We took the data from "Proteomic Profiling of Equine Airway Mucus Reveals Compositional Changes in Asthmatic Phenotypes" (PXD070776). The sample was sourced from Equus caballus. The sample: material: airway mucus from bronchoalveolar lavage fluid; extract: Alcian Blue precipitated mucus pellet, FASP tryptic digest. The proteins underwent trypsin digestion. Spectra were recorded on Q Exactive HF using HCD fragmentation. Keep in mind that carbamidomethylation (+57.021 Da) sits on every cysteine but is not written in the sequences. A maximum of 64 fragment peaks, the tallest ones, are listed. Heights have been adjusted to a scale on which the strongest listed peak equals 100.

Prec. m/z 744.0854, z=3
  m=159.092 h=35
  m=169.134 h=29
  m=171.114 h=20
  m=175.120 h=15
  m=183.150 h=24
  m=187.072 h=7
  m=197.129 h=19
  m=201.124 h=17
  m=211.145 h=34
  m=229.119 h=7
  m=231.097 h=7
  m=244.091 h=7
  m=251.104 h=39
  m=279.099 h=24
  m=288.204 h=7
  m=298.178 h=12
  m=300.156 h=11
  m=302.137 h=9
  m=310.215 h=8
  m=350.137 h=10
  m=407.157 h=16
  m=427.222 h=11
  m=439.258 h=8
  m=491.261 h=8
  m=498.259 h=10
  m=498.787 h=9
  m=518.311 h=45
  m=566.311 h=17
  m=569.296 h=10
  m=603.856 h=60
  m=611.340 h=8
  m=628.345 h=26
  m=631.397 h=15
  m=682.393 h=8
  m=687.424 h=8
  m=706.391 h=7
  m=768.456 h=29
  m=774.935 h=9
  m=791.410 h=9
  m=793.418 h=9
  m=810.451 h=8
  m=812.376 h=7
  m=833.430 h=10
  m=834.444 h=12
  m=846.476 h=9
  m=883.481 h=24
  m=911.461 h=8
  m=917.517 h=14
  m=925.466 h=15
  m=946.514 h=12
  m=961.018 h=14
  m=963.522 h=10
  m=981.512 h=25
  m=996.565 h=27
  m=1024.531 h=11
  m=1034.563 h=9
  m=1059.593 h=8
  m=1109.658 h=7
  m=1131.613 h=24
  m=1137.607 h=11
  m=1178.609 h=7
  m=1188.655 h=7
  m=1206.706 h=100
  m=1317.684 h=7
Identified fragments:
* 1206.706 = y10
* 603.856 = y10²⁺
* 518.311 = y4
* 211.145 = b2
* 768.456 = y6
* 169.134 = int. PV-CO
* 996.565 = y8
* 883.481 = y7
* 183.150 = a2
* 197.129 = int. PV
* 201.124 = int. VT
* 631.397 = y5
* 925.466 = b10
* 175.120 = y1
* 961.018 = y18²⁺
* 298.178 = int. PVT
* 427.222 = int. PVTE
* 1024.531 = b11
* 569.296 = int. PVTEAA
* 498.259 = int. PVTEA
* 774.935 = y14²⁺
* 302.137 = int. TEA
* 498.787 = y8²⁺
* 611.340 = b6
* 810.451 = y15²⁺
* 439.258 = int. PILD
* 310.215 = b3
* 1109.658 = y9
* 187.072 = int. GE
* 706.391 = y20³⁺
* 231.097 = int. TE
* 229.119 = int. LD
Sequence: IPVTEAAGEGVPILDHLPFVR
Certainty: very strong
Close rivals: -
PTMs: none; Theoretical neutral mass: 2229.2158 Da; Explained intensity: 59%; Bond coverage: 14 of 20; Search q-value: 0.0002; Protein match: Lipid-binding serum glycoprotein N-terminal domain-containing protein (LOC100069028, F7D7M7); Residues: 54-74; Protein's organism: Equus caballus